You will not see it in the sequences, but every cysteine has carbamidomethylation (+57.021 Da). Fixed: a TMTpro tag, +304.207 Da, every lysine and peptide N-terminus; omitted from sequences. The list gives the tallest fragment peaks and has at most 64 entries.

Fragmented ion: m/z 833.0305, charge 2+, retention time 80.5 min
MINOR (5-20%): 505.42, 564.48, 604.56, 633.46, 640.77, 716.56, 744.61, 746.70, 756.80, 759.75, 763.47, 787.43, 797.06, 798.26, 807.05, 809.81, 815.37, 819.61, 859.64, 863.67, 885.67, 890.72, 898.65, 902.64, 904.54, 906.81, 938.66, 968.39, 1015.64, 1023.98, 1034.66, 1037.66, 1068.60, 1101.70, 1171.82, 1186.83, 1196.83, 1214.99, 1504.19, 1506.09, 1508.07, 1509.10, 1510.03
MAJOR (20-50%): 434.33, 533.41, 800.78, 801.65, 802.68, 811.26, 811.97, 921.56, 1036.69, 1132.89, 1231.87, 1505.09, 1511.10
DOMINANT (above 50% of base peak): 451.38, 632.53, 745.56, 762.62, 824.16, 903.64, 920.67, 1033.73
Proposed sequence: EVVIGTPTLK
Posterior probability: 0.99
Modifications: only the fixed ones
Intensity explained: 65%
Backbone bonds with an ion: 8 of 9
Protein: ATPase family gene 2 protein homolog B (AFG2B, Q9BVQ7)
Position in protein: 363-372
Observed mass: 1664.046 Da
Stretches of unproven order: P7-T8
Explained peaks: 434.33 is b(1)+ | 451.38 is y(1)+ | 505.42 is a(2)+ | 533.41 is b(2)+ | 564.48 is y(2)+ | 604.56 is a(3)+ | 632.53 is b(3)+ | 633.46 is b(3)+ isotope | 744.61 is y(4)-H2O+ | 745.56 is b(4)+ | 746.70 is b(4)+ isotope | 762.62 is y(4)+ | 763.47 is y(4)+ isotope | 802.68 is b(5)+ | 824.16 is parent-H2O++ | 863.67 is y(5)+ | 885.67 is b(6)-H2O+ | 902.64 is y(6)-H2O+ | 903.64 is b(6)+ | 904.54 is b(6)+ isotope | 920.67 is y(6)+ | 921.56 is y(6)+ isotope | 1033.73 is y(7)+ | 1034.66 is y(7)+ isotope | 1101.70 is b(8)+ | 1132.89 is y(8)+ | 1186.83 is a(9)+ | 1196.83 is b(9)-H2O+ | 1231.87 is y(9)+

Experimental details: Organism: Homo sapiens. Sample details: strain: Ramos; material: cells. Proteins were subjected to digestion with trypsin. Fragmentation was done with CID. Fragment masses are of low resolution, good to about 0.5 m/z.